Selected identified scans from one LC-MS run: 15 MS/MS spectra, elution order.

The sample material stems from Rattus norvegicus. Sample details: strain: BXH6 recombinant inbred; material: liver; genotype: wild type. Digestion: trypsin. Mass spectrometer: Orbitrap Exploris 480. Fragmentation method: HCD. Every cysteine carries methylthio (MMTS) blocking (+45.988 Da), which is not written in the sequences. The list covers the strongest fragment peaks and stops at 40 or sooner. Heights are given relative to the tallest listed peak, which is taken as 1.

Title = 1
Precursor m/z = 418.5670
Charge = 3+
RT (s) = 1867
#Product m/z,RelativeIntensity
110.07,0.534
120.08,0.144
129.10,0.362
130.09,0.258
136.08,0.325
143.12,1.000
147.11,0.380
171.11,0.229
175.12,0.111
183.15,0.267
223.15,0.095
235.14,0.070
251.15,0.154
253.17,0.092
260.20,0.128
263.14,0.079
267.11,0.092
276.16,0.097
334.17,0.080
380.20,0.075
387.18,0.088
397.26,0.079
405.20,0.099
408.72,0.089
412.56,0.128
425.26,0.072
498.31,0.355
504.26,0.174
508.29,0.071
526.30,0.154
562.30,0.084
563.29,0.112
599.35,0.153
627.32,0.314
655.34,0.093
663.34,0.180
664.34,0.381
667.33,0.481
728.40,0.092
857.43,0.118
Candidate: IRLDTEEHLK
Reliability: confident, 99%
Formula: C54H92N16O18
Error: +1.3 ppm
Residues whose order the peaks leave open: I1-D4
Fragment ions:
- y1, 147.11
- y2, 260.20
- y3, 397.26
- y4, 526.30
- y5, 655.34
- b4, 498.31
- b5, 599.35
- b6, 728.40
- b7, 857.43
- y1-H2O, 129.10
- y1-NH3, 130.09
- y4-H2O, 508.29
- y9-NH3++, 562.30
- b2-NH3, 253.17
- prec-H2O+++, 412.56
- EHL internal, 380.20
- imm. H, 110.07

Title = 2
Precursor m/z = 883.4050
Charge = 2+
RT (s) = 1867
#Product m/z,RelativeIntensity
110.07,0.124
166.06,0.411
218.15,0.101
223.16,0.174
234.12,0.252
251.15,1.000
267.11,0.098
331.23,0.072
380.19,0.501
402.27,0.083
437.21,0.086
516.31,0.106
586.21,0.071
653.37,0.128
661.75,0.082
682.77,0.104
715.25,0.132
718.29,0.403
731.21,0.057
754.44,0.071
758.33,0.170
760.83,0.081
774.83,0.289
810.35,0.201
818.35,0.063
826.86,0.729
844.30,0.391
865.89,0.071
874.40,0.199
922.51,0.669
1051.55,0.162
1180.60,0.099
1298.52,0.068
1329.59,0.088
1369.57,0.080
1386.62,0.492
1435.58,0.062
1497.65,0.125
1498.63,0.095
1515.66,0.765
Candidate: IHEGCEEPATHNALAK
Reliability: confident, 99%
Formula: C73H116N22O25S2
Error: +1.8 ppm
Residues whose order the peaks leave open: P8-T10
Fragment ions:
- y2, 218.15
- y3, 331.23
- y4, 402.27
- y5, 516.31
- y6, 653.37
- y9, 922.51
- y10, 1051.55
- y11, 1180.60
- y12, 1329.59
- y13, 1386.62
- y14, 1515.66
- y14++, 758.33
- y15++, 826.86
- b2, 251.15
- b3, 380.19
- b4, 437.21
- b5, 586.21
- b6, 715.25
- b7, 844.30
- b12++, 682.77
- b13, 1435.58
- b13++, 718.29
- b14++, 774.83
- b15++, 810.35
- y14-H2O, 1497.65
- y14-NH3, 1498.63
- y15-NH3++, 818.35
- a2, 223.16
- prec-H2O++, 874.40
- HE internal, 267.11
- imm. H, 110.07

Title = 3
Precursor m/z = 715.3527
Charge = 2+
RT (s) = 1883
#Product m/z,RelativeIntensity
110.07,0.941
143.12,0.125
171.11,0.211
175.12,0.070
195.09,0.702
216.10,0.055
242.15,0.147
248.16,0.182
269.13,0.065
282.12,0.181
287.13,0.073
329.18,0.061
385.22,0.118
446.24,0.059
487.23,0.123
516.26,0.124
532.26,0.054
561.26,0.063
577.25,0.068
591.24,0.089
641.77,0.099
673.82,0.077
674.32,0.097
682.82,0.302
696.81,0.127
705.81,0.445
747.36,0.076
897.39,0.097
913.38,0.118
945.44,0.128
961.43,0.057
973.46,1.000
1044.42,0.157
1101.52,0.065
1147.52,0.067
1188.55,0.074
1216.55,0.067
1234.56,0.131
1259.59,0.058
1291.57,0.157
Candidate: AVASQPESVDAAER
Reliability: confident, 99%
Formula: C58H96N18O24
Error: +4.4 ppm
Residues whose order the peaks leave open: A1-V2, P6-E7, S8-V9, A11-E13
Fragment ions:
- y1, 175.12
- y4, 446.24
- y5, 561.26
- y7, 747.36
- y9, 973.46
- y9++, 487.23
- y10, 1101.52
- y11, 1188.55
- y12, 1259.59
- b2, 171.11
- b3, 242.15
- b4, 329.18
- y2-NH3, 287.13
- a2, 143.12

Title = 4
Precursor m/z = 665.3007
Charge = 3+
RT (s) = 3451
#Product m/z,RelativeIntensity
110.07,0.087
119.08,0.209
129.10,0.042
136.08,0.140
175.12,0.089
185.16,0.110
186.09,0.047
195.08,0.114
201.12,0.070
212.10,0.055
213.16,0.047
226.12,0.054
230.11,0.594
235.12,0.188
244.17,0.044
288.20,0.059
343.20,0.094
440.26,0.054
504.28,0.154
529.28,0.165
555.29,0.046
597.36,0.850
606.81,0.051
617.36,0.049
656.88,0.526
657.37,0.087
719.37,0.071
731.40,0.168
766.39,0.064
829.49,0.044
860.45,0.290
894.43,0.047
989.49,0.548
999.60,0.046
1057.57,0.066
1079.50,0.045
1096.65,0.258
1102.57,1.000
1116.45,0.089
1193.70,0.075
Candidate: MGYYETVAGGAGAGPGWHGR
Reliability: probable, 90%
Formula: C88H124N26O26S
Error: -4.9 ppm
Residues whose order the peaks leave open: M1-A8, G9-A11, G12-A13, G14-G16, W17-G19
Fragment ions:
- y1, 175.12
- y4, 555.29
- y7, 766.39
- y9, 894.43
- y12, 1079.50
- imm. H, 110.07
- imm. Y, 136.08

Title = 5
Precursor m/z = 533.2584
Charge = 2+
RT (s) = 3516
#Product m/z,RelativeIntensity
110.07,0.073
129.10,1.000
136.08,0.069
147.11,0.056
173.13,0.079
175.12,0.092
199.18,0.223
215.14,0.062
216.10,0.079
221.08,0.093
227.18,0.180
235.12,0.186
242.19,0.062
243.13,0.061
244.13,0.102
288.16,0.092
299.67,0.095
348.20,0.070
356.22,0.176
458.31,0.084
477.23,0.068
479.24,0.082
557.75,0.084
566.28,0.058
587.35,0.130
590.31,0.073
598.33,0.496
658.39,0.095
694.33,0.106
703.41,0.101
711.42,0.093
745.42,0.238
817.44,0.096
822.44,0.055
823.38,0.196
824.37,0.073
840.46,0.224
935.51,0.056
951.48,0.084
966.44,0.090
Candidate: VCNLIDSGAK
Reliability: probable, 90%
Formula: C43H76N12O15S2
Error: +2.6 ppm
Residues whose order the peaks leave open: N3-L4, D6-A9
Fragment ions:
- y1, 147.11
- y5, 477.23
- y6, 590.31
- y8, 817.44
- y9, 966.44
- y1-H2O, 129.10
- a2, 221.08
Another precursor seems to contribute: DGM(ox)SAEGLLR, charge 2, m/z 532.76; its peaks: y1 175.12, y4 458.31, y5 587.35, y6 658.39, y7 745.42

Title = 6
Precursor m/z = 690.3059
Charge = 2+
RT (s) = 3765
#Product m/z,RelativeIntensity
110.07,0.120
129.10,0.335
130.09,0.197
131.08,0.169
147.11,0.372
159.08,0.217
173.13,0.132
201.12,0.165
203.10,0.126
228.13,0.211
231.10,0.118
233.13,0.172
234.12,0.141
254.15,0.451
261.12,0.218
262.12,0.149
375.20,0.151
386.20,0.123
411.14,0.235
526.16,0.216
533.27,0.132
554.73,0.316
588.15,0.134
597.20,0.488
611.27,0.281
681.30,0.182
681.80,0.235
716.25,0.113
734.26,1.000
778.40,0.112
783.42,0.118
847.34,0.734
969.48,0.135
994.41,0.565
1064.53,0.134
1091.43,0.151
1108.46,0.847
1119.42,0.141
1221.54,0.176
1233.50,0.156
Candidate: GTINFLHADCDK
Reliability: confident, 99%
Formula: C58H90N16O19S2
Error: -2.7 ppm
Residues whose order the peaks leave open: G1-T2, C10-D11
Fragment ions:
- y1, 147.11
- y3, 411.14
- y4, 526.16
- y5, 597.20
- y6, 734.26
- y7, 847.34
- y8, 994.41
- y9, 1108.46
- y9++, 554.73
- y10, 1221.54
- y10++, 611.27
- b2, 159.08
- b4, 386.20
- b5, 533.27
- b7, 783.42
- b9, 969.48
- b11, 1233.50
- y1-H2O, 129.10
- y1-NH3, 130.09
- y6-H2O, 716.25
- y9-NH3, 1091.43
- b3-H2O, 254.15
- a2, 131.08
- prec-H2O++, 681.30
- prec-NH3++, 681.80
- IN internal, 228.13
- NF-CO internal, 234.12
- NF internal, 262.12
- INF internal, 375.20
- imm. H, 110.07

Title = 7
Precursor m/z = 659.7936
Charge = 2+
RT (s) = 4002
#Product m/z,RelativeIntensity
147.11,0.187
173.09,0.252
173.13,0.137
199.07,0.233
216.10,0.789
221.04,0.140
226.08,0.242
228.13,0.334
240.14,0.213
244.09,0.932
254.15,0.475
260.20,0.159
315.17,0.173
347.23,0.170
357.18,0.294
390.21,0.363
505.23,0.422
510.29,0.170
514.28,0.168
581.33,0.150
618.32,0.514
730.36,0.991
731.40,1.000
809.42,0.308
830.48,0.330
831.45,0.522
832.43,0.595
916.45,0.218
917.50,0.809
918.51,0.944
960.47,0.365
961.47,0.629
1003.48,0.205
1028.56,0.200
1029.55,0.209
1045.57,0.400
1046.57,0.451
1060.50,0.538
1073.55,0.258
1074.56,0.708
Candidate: CATSTPAFFAEK
Reliability: probable, 90%
Formula: C58H87N13O18S2
Error: -0.5 ppm
Residues whose order the peaks leave open: C1-A2, T3-T5, P6-E11
Fragment ions:
- y1, 147.11
- y7, 809.42
- b2, 221.04
Another precursor seems to contribute: ATVQSVLLDSAGR, charge 2, m/z 658.86; its peaks: b2 173.09, y4 390.21, y5 505.23, y6 618.32, y8 830.48, y9 917.50

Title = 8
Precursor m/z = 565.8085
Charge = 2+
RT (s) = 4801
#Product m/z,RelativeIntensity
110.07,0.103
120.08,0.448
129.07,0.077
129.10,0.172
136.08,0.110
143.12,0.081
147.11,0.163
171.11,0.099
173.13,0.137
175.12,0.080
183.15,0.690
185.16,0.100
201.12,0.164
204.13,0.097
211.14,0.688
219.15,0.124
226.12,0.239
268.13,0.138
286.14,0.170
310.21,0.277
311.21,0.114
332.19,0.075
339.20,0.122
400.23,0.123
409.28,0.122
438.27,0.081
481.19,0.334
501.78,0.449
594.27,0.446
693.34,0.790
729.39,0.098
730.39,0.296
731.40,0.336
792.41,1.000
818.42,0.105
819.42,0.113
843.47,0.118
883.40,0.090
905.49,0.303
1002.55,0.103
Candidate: GAPLVVICQGK
Reliability: confident, 99%
Formula: C49H87N13O13S2
Error: +3.2 ppm
Residues whose order the peaks leave open: G1-A2
Fragment ions:
- y1, 147.11
- y2, 204.13
- y3, 332.19
- y4, 481.19
- y5, 594.27
- y6, 693.34
- y7, 792.41
- y8, 905.49
- y9, 1002.55
- y9++, 501.78
- b2, 129.07
- b3, 226.12
- b4, 339.20
- b5, 438.27
- y1-H2O, 129.10
- a4, 311.21
- PL-CO internal, 183.15
- PL internal, 211.14
- PLV internal, 310.21
- PLVV internal, 409.28

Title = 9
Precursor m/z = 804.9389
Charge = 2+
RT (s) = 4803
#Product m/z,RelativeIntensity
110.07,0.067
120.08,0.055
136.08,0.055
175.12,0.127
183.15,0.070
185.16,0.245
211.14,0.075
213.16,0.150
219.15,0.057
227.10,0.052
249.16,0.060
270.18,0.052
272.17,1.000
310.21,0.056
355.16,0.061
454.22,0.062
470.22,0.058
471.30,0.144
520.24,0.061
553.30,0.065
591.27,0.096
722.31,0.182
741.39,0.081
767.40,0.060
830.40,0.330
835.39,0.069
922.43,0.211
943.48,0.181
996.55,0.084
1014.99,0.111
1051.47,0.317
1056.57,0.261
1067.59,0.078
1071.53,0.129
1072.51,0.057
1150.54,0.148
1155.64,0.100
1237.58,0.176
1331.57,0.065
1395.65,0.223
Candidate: ENPLVILPAQETER
Reliability: probable, 90%
Formula: C70H117N19O24
Error: +7.1 ppm
Residues whose order the peaks leave open: E1-L4, P8-E13
Fragment ions:
- y1, 175.12
- y7, 830.40
- y8, 943.48
- y9, 1056.57
- y10, 1155.64
- b4, 454.22
- b5, 553.30
- PLV internal, 310.21

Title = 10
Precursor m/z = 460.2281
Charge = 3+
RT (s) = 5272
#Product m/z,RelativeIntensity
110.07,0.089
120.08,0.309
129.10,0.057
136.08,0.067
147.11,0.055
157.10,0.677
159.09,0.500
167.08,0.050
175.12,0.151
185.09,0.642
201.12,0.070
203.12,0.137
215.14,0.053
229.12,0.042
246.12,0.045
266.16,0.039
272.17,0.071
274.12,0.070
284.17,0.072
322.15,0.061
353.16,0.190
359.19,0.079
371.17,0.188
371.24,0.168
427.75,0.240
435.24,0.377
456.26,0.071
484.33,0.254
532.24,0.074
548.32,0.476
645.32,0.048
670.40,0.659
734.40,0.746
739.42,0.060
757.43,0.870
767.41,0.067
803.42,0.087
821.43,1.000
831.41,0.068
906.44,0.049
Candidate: MVEINFLCVHK
Reliability: probable, 90%
Formula: C61H99N15O15S3
Error: +1.3 ppm
Residues whose order the peaks leave open: M1-I4, N5-F6, C8-V9
Fragment ions:
- y1, 147.11
- y2, 284.17
- y4, 532.24
- y5, 645.32
- y7, 906.44
- y1-H2O, 129.10
- y2-H2O, 266.16
- a2, 203.12
- imm. H, 110.07
- imm. F, 120.08

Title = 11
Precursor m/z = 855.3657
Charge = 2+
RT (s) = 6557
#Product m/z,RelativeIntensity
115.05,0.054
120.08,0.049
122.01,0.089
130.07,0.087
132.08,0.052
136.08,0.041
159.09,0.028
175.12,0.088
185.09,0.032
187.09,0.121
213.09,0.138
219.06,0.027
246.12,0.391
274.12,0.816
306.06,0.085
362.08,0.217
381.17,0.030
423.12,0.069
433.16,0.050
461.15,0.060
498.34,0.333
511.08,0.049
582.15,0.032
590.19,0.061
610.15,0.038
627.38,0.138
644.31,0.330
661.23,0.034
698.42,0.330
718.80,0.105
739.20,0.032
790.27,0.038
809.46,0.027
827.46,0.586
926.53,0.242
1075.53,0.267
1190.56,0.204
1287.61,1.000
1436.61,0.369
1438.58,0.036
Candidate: SWCPDCVEAEPIIR
Reliability: confident, 99%
Formula: C72H112N18O22S4
Error: +5.1 ppm
Residues whose order the peaks leave open: S1-W2, P11-I13
Fragment ions:
- y1, 175.12
- y4, 498.34
- y5, 627.38
- y6, 698.42
- y7, 827.46
- y8, 926.53
- y9, 1075.53
- y10, 1190.56
- y11, 1287.61
- y11++, 644.31
- y12, 1436.61
- y12++, 718.80
- b2, 274.12
- b3, 423.12
- a2, 246.12
- PD-CO internal, 185.09
- PD internal, 213.09
- CPD internal, 362.08
- PDCV internal, 461.15
- CPDC internal, 511.08
- PDCVE internal, 590.19
- PDCVEA internal, 661.23
- imm. W, 159.09

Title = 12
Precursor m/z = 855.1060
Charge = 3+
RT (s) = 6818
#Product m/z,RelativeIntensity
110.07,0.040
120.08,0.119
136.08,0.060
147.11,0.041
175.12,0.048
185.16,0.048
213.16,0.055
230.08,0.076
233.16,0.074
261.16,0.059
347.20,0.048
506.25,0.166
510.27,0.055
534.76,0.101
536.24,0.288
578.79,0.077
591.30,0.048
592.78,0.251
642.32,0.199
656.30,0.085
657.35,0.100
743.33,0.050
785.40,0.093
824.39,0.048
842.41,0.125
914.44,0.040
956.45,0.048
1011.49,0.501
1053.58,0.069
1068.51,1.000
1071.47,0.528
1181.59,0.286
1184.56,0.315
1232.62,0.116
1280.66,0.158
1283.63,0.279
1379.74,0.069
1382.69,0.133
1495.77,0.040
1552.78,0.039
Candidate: HELFESVNDIVVLGPEQFYATR
Reliability: confident, 99%
Formula: C117H175N29O36
Error: +8.1 ppm
Residues whose order the peaks leave open: H1-E5, Q17-F18, A20-T21
Fragment ions:
- y1, 175.12
- y3, 347.20
- y4, 510.27
- y6, 785.40
- y7, 914.44
- y8, 1011.49
- y8++, 506.25
- y9, 1068.51
- y9++, 534.76
- y10, 1181.59
- y10++, 591.30
- y11, 1280.66
- y12, 1379.74
- b5, 656.30
- b6, 743.33
- b7, 842.41
- b8, 956.45
- b9, 1071.47
- b9++, 536.24
- b10, 1184.56
- b10++, 592.78
- b11, 1283.63
- b11++, 642.32
- b12, 1382.69
- b13, 1495.77
- b7-H2O, 824.39
- IV-CO internal, 185.16
- IV internal, 213.16
- ND internal, 230.08
- LF-CO internal, 233.16
- LF internal, 261.16
- imm. H, 110.07
- imm. F, 120.08
- imm. Y, 136.08

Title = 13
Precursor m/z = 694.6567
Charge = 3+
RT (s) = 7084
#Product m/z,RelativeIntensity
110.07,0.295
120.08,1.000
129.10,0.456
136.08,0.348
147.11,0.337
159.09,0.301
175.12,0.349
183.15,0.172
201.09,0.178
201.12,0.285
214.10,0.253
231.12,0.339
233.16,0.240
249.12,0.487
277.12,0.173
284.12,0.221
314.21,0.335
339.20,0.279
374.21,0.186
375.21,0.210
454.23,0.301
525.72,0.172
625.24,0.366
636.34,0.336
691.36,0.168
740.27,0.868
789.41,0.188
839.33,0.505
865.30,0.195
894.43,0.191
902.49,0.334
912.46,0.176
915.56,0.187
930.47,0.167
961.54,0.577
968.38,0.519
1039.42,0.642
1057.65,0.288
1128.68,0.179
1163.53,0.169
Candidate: EFPGLADVTIAEVDCTAER
Reliability: probable, 90%
Formula: C88H140N22O32S2
Error: +1.8 ppm
Residues whose order the peaks leave open: E1-F2, P3-T9, C15-E18
Fragment ions:
- y1, 175.12
- y5, 625.24
- y6, 740.27
- y7, 839.33
- y8, 968.38
- y9, 1039.42
- b2, 277.12
- b9, 930.47
- y17-H2O++, 894.43
- b9-H2O, 912.46
- a2, 249.12
- AE internal, 201.09
- VT internal, 201.12
- VTI internal, 314.21
- PGLA internal, 339.20
- PGLAD internal, 454.23
- imm. F, 120.08

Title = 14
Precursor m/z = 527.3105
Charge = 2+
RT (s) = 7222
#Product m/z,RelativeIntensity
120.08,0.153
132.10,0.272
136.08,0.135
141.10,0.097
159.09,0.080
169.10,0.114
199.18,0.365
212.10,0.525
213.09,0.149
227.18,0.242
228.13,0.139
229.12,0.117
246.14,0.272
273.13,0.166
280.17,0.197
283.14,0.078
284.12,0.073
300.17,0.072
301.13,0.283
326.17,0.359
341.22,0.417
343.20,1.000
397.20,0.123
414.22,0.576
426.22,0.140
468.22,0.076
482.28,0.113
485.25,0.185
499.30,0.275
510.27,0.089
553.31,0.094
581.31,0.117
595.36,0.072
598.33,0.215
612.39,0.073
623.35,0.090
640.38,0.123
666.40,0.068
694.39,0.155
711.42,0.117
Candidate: ILNWIAPNL
Reliability: confident, 99%
Formula: C51H80N12O12
Error: +4.3 ppm
Residues whose order the peaks leave open: W4-I5
Fragment ions:
- y1, 132.10
- y2, 246.14
- y3, 343.20
- b2, 227.18
- b3, 341.22
- b5, 640.38
- b6, 711.42
- y2-H2O, 228.13
- y2-NH3, 229.12
- y3-NH3, 326.17
- y4-NH3, 397.20
- b4-NH3, 510.27
- b5-NH3, 623.35
- b6-NH3, 694.39
- a2, 199.18
- a5, 612.39
- AP-CO internal, 141.10
- AP internal, 169.10
- PN internal, 212.10
- NW-CO internal, 273.13
- APN internal, 283.14
- WI internal, 300.17
- NW internal, 301.13
- NWIA internal, 485.25
- imm. W, 159.09

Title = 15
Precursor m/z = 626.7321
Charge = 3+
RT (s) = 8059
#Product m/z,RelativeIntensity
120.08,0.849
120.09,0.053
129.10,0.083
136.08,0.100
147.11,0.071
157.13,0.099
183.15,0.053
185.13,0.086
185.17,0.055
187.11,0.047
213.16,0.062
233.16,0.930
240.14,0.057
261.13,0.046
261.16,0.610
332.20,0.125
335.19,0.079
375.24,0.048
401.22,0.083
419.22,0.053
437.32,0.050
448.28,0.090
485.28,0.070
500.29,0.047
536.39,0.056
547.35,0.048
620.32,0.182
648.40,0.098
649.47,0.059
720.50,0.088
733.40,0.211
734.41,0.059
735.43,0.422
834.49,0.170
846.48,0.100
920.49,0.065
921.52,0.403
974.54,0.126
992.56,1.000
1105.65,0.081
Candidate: LAPLLLVLAQLINMSLR
Reliability: probable, 90%
Formula: C87H156N22O21S
Error: +11.1 ppm
Residues whose order the peaks leave open: L1-A2, P3-V7, L8-A9, N13-M14, S15-R17
Fragment ions:
- y3, 375.24
- y5, 620.32
- y6, 733.40
- y7, 846.48
- y8, 974.54
- b2, 185.13
- b7, 720.50
- a2, 157.13
Another precursor seems to contribute: FLASVSTVLTSK, charge 2, m/z 626.87; its peaks: y1 147.11, b2 261.16, b3 332.20, y3 335.19, y4 448.28, y6 648.40, y7 735.43, y8 834.49, y9 921.52, y10 992.56, y11 1105.65